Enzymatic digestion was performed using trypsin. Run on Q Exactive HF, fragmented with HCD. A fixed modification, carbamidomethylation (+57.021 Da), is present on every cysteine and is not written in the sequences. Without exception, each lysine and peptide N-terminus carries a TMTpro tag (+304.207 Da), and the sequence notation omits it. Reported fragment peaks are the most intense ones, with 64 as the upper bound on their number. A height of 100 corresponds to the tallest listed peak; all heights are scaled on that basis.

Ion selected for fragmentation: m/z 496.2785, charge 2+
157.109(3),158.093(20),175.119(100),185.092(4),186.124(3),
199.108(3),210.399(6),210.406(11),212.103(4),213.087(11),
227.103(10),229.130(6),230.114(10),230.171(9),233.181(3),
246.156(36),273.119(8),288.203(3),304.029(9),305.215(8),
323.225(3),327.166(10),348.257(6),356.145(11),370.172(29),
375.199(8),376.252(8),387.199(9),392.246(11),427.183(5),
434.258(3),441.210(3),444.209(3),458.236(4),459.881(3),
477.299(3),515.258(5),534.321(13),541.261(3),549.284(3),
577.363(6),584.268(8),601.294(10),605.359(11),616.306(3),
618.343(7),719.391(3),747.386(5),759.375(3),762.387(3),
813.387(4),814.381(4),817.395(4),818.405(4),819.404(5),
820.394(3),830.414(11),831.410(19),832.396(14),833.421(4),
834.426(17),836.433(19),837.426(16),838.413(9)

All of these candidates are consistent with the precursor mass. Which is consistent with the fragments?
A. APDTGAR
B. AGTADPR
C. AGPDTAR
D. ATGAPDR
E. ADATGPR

D - ATGAPDR. The number of matched b and y ions is 4 for A, 7 for B, 4 for C, 9 for D and 3 for E.

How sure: confident, 98%
Peaks accounted for: 157.109: y1-H2O | 158.093: y1-NH3 | 175.119: y1 | 212.103: int(TGA-H2O) | 230.114: int(TGA) | 273.119: y2-NH3 | 305.215: intact tag | 327.166: int(TGAP) | 348.257: a1 | 370.172: y3-NH3 | 376.252: b1 | 387.199: y3 | 441.210: y4-NH3 | 458.236: y4 | 477.299: b2 | 515.258: y5 | 534.321: b3 | 577.363: a4 | 605.359: b4 | 616.306: y6